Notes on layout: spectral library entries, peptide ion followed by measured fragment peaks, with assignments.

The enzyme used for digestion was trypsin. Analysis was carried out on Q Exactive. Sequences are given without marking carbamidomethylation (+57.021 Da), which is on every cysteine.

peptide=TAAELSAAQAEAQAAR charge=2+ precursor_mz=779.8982
'1073.530' '999' y11
'915.462' '607' y9
'175.119' '579' y1
'986.497' '496' y10
'716.369' '367' y7
'844.426' '344' y8
'173.092' '286' b2
'136.075' '283'
'1186.618' '272' y12
'147.113' '271'
'201.087' '244' internal AE
'303.177' '243'
'373.170' '228' b4
'516.288' '183' y5
'254.149' '180' internal LSA-H2O
'692.374' '157'
'244.128' '156' b3
'240.134' '146'
'889.471' '145'
'272.123' '130' internal AAE
'185.165' '130'
'645.330' '126' y6
'145.097' '123' a2
'130.086' '121'
'941.395' '120'
'201.123' '119' internal LS
'158.092' '117' y1-NH3
'771.387' '114' precursor-NH3^2+
'302.770' '108'
'1045.582' '106'
'747.410' '105'
'227.102' '103'
'143.118' '103'
'197.128' '102'
'1242.558' '101'
'770.891' '99' precursor-H2O^2+
'467.260' '94'
'215.139' '94'
'226.118' '93' b3-H2O
'1040.460' '92'
'845.418' '91'
'272.159' '90' internal LSA
'314.170' '85' internal AEL
'1097.500' '84' b12-NH3
'757.443' '84'
'604.303' '70'
'827.405' '53' y8-NH3
'486.254' '51' b5
'1301.664' '49'
'929.467' '48'
'312.155' '47'
'1315.660' '46' y13
'355.161' '46' b4-H2O
'1173.683' '45'
'513.231' '44'
'302.134' '44'
'1225.551' '43'
'313.151' '41'
'1141.502' '40'
'651.344' '40'
'1056.516' '39'
'445.250' '39' y4
'576.272' '39'
'384.186' '39'
Confidence: 99%

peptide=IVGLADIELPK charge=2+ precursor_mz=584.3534
'185.165' '999' a2
'955.544' '802' y9
'244.165' '407' y2
'812.487' '326'
'213.160' '322' b2
'270.181' '293' b3
'785.439' '269' y7
'243.134' '268' internal IE
'215.139' '262' internal IE-CO
'599.303' '232'
'712.387' '147'
'357.249' '146' y3
'175.119' '140'
'714.404' '137' y6
'143.118' '125' internal GL-CO
'357.176' '119' internal GLAD
'147.113' '118' y1
'169.133' '118'
'201.123' '117' internal DI-CO
'1054.617' '116' y10
'136.076' '114'
'616.366' '113'
'406.747' '108'
'599.373' '108' y5
'470.261' '96'
'197.128' '96'
'486.293' '92' y4
'171.113' '91' internal GL
'581.293' '88'
'429.198' '83' internal ADIE
'532.323' '81'
'300.155' '75' internal LAD
'226.155' '75' y2-H2O
'133.086' '74'
'715.439' '67'
'130.086' '64' y1-NH3
'225.123' '63' internal IE-H2O
'898.522' '61' y8
'358.159' '55' internal DIE
'229.118' '55' internal DI
'468.209' '54'
'607.308' '54'
'355.271' '54'
'684.394' '49'
'542.281' '48'
'242.150' '48' internal GLA
'486.219' '48'
'374.240' '46'
'496.277' '45'
'442.266' '44'
'571.310' '43'
'595.344' '38'
'698.370' '34'
'425.240' '33'
'356.218' '33' internal IEL
'925.572' '33'
'503.283' '32'
'302.770' '24'
'341.218' '19' internal VGLA
'514.288' '19'
'666.381' '18'
'411.187' '18'
'1053.521' '18'
'667.364' '17'
Confidence: 99%

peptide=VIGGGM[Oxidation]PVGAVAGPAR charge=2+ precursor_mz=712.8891
'894.513' '999' y10
'698.393' '290' y8
'185.164' '247' a2
'175.119' '246' y1
'1148.614' '176' y14-CH4SO
'1212.610' '160' y14
'319.106' '140' internal GGGM[Oxidation]
'136.075' '112'
'680.889' '103' precursor-CH4SO^2+
'703.405' '102'
'471.266' '100' y5
'147.112' '92'
'201.123' '90'
'130.086' '79'
'400.229' '78' y4
'213.159' '77' b2
'570.336' '75' y6
'814.503' '74'
'599.389' '70'
'690.910' '69'
'143.118' '68'
'797.461' '64' y9
'447.759' '60' y10^2+
'467.260' '59' b6-CH4SO
'683.390' '56'
'574.811' '55'
'227.113' '53'
'226.118' '52' internal AGP
'503.262' '52' a6
'172.071' '51' internal GGG
'169.133' '51' internal PV-CO
'439.265' '50'
'187.144' '49'
'197.128' '48' internal PV
'531.258' '48' b6
'418.173' '43'
'215.138' '42'
'240.133' '39'
'258.107' '39'
'230.113' '38'
'368.191' '38'
'302.773' '37'
'515.227' '35'
'229.117' '35'
'217.081' '34'
'354.175' '34'
'641.371' '32' y7
'1091.589' '29' y13-CH4SO
'353.217' '19'
'1041.549' '18' y11
'489.278' '17' y11-CH4SO^2+
'451.229' '17'
'432.190' '17'
'1155.586' '17' y13
'355.160' '16'
'486.234' '16'
'345.222' '16'
'877.488' '16' y10-NH3
'682.397' '15'
'315.127' '15'
'304.160' '15'
'598.275' '15'
'826.452' '15'
'521.279' '14' y11^2+
Confidence: 99%

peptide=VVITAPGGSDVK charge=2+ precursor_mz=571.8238
'659.334' '999' y7
'171.149' '585' a2
'199.144' '532' b2
'831.418' '501' y9
'944.502' '397' y10
'136.075' '291'
'414.160' '289' internal PGGSD
'730.371' '275' y8
'175.119' '259'
'699.438' '243'
'514.714' '175'
'931.369' '142'
'197.128' '141' internal IT-H2O
'1028.419' '135'
'215.138' '131' internal IT
'173.128' '123'
'201.123' '119'
'185.165' '116' internal VI-CO
'942.525' '115'
'860.329' '100'
'147.112' '97' y1
'268.164' '96'
'246.181' '91' y2
'353.217' '88'
'513.229' '83' internal PGGSDV
'187.144' '82' internal IT-CO
'432.219' '78'
'641.323' '78' y7-H2O
'330.170' '76' y7^2+
'169.097' '74' internal AP
'562.281' '74' y6
'824.373' '72'
'827.496' '72'
'254.149' '72'
'492.227' '69'
'367.233' '64'
'396.150' '63'
'814.435' '61'
'274.103' '59'
'563.263' '58'
'213.159' '58' internal VI
'248.159' '57'
'1043.579' '57' y11
'1044.461' '57'
'312.227' '55' b3
'813.420' '54'
'798.443' '52'
'710.334' '52'
'514.214' '50'
'796.429' '50'
'304.161' '49'
'930.367' '49'
'368.156' '48'
'226.119' '48' internal APG
'741.351' '46'
'505.260' '46' y5
'296.196' '45'
'395.265' '44' b4-H2O
'345.140' '41'
'926.495' '41' y10-H2O
'931.471' '39'
'485.197' '38'
'1027.426' '37'
'712.362' '37' y8-H2O
Confidence: 99%

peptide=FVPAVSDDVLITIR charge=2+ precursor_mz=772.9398
'1031.572' '999' y9
'169.097' '794' internal PA
'1130.640' '586' y10
'175.119' '426' y1
'1298.730' '426' y12
'303.177' '363'
'268.165' '351' internal VPA
'1201.680' '343' y11
'141.102' '340' internal PA-CO
'649.868' '324' y12^2+
'136.076' '322'
'214.356' '317'
'215.139' '251' internal IT
'219.149' '250' a2
'187.108' '240' internal VS
'895.386' '231'
'213.159' '219' internal VL
'185.165' '213' internal VL-CO
'829.517' '201' y7
'862.465' '184'
'143.118' '184' internal AV-CO
'944.539' '182' y8
'227.102' '175'
'201.123' '172'
'714.486' '171' y6
'199.180' '162'
'147.113' '153'
'171.113' '150' internal AV
'389.252' '145' y3
'615.418' '136' y5
'288.202' '129' y2
'229.118' '129'
'200.139' '125'
'576.273' '125'
'326.171' '112'
'502.334' '104' y4
'691.297' '95'
'470.225' '87' internal PAVSD
'342.201' '77'
'302.773' '77'
'1121.547' '75'
'838.364' '75'
'1009.479' '46'
'645.371' '46'
'357.176' '42'
'799.385' '42'
'505.235' '41'
'585.250' '41' internal PAVSDD
'325.188' '40'
'1008.479' '39'
'1020.492' '39'
'313.185' '37'
'879.389' '37'
'991.509' '37'
'797.407' '37'
'315.164' '36'
'355.196' '36' internal PAVS
'1106.527' '34'
'1157.650' '34'
'528.266' '33'
'494.933' '33'
'983.506' '33'
'428.248' '32'
'640.863' '31' y12-H2O^2+
Confidence: 99%